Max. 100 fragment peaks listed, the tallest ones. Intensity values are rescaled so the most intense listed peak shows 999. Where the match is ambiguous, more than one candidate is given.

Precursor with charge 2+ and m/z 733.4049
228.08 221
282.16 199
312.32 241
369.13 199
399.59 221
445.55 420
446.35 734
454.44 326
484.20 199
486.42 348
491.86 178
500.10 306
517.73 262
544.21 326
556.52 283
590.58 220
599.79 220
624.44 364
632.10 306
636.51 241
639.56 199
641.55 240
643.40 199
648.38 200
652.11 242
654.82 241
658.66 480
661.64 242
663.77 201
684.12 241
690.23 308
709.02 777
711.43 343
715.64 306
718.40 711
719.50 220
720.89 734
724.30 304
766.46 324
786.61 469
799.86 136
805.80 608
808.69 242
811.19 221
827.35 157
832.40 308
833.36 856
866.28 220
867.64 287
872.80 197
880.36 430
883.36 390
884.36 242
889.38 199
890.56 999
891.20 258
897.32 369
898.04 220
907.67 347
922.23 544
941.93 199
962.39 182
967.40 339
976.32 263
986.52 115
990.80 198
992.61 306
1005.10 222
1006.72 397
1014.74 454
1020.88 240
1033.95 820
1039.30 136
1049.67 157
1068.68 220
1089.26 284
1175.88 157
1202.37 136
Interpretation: IGFDEVFVISLAR
Probability correct: 0.95
Modified residues: none
Formula: C69H108N16O19
Precursor error: -1.6 ppm
Cleavages seen: 5 of 12
From protein: Inactive glycosyltransferase 25 family member 3 (CERCAM, Q5T4B2)
Species: Homo sapiens
Order not fixed by the main ion series: I1-D4, E5-V6, S10-R13
Peak assignments:
ion	m/z
y4	446.35
y9^2	517.73
y6-NH3	641.55
b6-H2O	643.40
y6	658.66
b6	661.64
precursor-H2O^2	724.30
y7	805.80
b7	808.69
b8	907.67
b9	1020.88
y9	1033.95

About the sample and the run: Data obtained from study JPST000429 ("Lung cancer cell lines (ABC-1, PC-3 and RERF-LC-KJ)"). Species of origin: Homo sapiens. Conditions of this sample: strain: PC-3; material: cells; health: lung adenocarcinoma. The peptides come from proteins digested with trypsin. Instrument: LTQ Orbitrap, CID. MS2 resolution: low (0.5 m/z tolerance).